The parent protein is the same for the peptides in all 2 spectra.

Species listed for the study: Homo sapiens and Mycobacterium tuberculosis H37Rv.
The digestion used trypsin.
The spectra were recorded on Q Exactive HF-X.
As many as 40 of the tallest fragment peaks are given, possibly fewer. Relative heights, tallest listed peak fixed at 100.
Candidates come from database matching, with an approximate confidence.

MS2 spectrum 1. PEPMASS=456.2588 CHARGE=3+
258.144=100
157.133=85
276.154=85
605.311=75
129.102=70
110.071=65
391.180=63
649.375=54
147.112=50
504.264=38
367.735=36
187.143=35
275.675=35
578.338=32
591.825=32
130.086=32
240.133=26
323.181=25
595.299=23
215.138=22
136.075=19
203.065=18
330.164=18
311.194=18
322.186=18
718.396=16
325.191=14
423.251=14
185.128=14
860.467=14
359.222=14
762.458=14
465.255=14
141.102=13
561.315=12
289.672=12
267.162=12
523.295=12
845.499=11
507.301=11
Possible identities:
1. ALHK[Carbamidomethyl]AALTIDEK | 90%
Matched peaks: {"110.071": "imm H", "129.102": "y1-H2O+", "130.086": "y1-NH3+", "147.112": "y1+", "157.133": "a2+", "185.128": "b2+", "187.143": "internal LT-CO", "215.138": "internal LT", "258.144": "y2-H2O+", "276.154": "y2+", "289.672": "b5++", "322.186": "b3+", "323.181": "internal HK[Carbamidomethyl]", "325.191": "b6++", "330.164": "internal TID", "391.180": "y3+", "423.251": "b8-H2O++", "465.255": "internal HK[Carbamidomethyl]AA", "504.264": "y4+", "507.301": "b4+", "523.295": "y9++", "561.315": "b5-NH3+", "578.338": "b5+", "591.825": "y10++", "605.311": "y5+", "649.375": "b6+", "718.396": "y6+", "762.458": "b7+", "845.499": "b8-H2O+", "860.467": "y8+"}

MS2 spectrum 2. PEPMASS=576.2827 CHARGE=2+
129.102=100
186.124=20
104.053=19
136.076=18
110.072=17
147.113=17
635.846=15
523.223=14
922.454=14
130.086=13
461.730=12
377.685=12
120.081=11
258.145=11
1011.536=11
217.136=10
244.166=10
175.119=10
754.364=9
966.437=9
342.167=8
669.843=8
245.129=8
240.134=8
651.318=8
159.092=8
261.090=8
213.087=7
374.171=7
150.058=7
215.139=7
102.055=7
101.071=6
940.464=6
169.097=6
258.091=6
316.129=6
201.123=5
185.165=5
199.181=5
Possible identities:
1. GKWEKPFEM | 98%
Matched peaks: {"102.055": "imm E", "104.053": "imm M", "120.081": "imm F", "150.058": "y1+", "159.092": "imm W", "169.097": "b2-NH3+", "186.124": "b2+", "261.090": "y2-H2O+", "374.171": "internal PFE", "523.223": "y4+", "651.318": "y5+", "966.437": "y7+"}

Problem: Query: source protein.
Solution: Alpha-1-antiproteinase (SERPINA1, P34955, Bos taurus).

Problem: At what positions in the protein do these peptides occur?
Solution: GKWEKPFEM (214-222), ALHKAALTIDEK (354-365).

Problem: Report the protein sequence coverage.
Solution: 5% coverage, from 21 of 416 residues.